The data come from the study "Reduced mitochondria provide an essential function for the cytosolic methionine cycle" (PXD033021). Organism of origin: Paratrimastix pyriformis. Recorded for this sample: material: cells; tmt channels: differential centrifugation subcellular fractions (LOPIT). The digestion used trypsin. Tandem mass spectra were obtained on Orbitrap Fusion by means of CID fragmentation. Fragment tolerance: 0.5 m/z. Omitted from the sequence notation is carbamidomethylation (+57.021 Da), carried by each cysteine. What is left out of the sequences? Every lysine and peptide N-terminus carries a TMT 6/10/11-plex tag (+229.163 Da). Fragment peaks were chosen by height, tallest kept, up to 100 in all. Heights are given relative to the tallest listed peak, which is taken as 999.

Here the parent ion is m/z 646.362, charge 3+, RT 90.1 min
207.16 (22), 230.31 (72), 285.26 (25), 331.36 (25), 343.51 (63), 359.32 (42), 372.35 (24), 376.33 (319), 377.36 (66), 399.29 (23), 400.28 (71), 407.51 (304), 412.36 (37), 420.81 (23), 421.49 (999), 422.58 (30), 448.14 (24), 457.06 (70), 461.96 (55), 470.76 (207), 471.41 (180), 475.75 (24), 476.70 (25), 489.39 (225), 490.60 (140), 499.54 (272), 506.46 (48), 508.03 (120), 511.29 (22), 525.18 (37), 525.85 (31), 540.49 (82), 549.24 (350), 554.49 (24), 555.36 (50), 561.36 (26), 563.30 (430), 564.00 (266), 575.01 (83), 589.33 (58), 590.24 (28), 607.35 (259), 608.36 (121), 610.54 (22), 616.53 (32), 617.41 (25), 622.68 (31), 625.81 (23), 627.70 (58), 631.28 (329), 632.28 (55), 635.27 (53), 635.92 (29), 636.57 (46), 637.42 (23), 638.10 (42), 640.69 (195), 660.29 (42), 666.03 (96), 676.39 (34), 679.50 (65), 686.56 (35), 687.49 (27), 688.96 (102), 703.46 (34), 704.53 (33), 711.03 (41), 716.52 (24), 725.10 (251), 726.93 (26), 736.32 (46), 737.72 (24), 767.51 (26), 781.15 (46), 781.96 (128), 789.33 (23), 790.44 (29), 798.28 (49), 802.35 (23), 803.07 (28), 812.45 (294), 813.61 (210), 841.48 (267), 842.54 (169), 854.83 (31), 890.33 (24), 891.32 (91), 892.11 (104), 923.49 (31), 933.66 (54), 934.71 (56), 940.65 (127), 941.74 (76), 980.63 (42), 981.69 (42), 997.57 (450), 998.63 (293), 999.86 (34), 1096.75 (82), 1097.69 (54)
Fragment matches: 376.33 is y1+ +K; 489.39 is y2+ +L; 812.45 is y4+ +YC; 1096.75 is y7+ +VGQ; 549.24 is y7++; 666.03 is y9++ +PH; 607.35 is b3+ +IYT; 841.48 is b5+ +PH; 421.49 is b5++; 563.30 is b8++ +VGQ; 725.10 is b10++ +YC; 359.32 is y1-NH3+; 589.33 is b3-H2O+; 470.76 is b6++ or y5++; 499.54 is y6++ or b7++; 940.65 is b6+ or y5+; 997.57 is y6+ or b7+; 640.69 is precursor-H2O+++; 377.36 is y1+ iso1; 590.24 is b3-H2O+ iso1; 608.36 is b3+ iso1; 842.54 is b5+ iso1; 1097.69 is y7+ iso1
ID: IYTPHVGQYCLK
Assignment confidence: 99%
Other candidates: none in contention
Formula: C84[13C]8H143N19[15N]2O22S
Calculated monoisotopic mass: 1936.0646 Da
Intensity explained: 53%
Cleavages seen: 5 of 11
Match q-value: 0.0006
Peptide ends: one end was not made by the enzyme
Stretches of unproven order: I1-T3, P4-H5, V6-Q8, Y9-C10